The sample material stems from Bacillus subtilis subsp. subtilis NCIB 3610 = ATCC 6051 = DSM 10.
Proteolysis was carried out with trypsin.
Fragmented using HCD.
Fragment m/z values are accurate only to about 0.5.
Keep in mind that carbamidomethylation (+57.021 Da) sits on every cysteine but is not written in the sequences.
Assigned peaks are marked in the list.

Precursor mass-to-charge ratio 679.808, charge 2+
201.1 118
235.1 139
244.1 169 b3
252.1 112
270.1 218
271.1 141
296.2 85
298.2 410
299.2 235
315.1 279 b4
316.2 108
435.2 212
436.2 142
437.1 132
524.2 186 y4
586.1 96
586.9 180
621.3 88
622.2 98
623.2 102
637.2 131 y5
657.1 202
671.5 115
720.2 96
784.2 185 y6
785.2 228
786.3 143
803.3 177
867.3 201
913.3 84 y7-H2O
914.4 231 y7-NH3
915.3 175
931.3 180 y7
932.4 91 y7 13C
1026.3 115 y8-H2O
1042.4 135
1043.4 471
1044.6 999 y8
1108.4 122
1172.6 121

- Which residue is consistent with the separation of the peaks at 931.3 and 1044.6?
  They sit 113.3 apart, and that matches leucine or isoleucine (L/I) (residue mass 113.1).

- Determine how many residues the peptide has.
  It contains 12 residues.

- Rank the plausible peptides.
  GGEAIM[+15.9949]M[+15.9949]LSFDR
Match confidence: high, 99%
Close rivals: none found

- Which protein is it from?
  D-3-phosphoglycerate dehydrogenase (serA, P35136), residues 489 to 500.

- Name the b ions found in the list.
  b3 and b4.

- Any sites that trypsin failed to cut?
  Count: 0.